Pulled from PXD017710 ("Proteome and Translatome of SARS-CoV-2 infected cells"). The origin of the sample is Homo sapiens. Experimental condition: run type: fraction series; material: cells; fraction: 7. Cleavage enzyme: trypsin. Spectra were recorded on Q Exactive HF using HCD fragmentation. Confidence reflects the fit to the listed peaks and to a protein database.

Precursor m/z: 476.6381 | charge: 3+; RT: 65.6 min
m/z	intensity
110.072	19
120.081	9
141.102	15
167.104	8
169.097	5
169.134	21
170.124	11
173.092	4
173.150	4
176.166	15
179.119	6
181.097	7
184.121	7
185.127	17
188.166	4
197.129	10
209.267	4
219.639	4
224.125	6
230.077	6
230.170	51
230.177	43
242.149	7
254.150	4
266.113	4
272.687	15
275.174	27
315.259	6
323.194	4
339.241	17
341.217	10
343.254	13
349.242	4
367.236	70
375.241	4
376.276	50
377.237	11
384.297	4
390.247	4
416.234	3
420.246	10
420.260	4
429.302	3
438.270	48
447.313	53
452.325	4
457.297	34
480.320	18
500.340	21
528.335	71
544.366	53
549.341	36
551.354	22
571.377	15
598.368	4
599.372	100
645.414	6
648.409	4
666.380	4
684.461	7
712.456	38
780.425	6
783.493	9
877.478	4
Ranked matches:
1) (tmt)-LNAALATPAK(tmt) 99%
Formula: C59[13C]8H116N14[15N]2O17
Precursor mass error: +0.8 ppm
Explained intensity: 53%
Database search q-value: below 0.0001
Species: Homo sapiens
Precursor neutral mass: 1426.892 Da
Order not fixed by the main ion series: none
Assignments:
  599.372 b4
  528.335 b3
  447.313 y2
  544.366 y3
  230.170 tag ion
  376.276 y1
  712.456 b5
  457.297 b2
  500.340 a3
  185.127 int(AL)
  141.102 int(PA-28)
  571.377 a4
  272.687 y3^2
  343.254 b1
  783.493 b6
  684.461 a5
  315.259 a1
  645.414 y4
  169.097 int(PA)
  173.092 int(AT)
  429.302 a2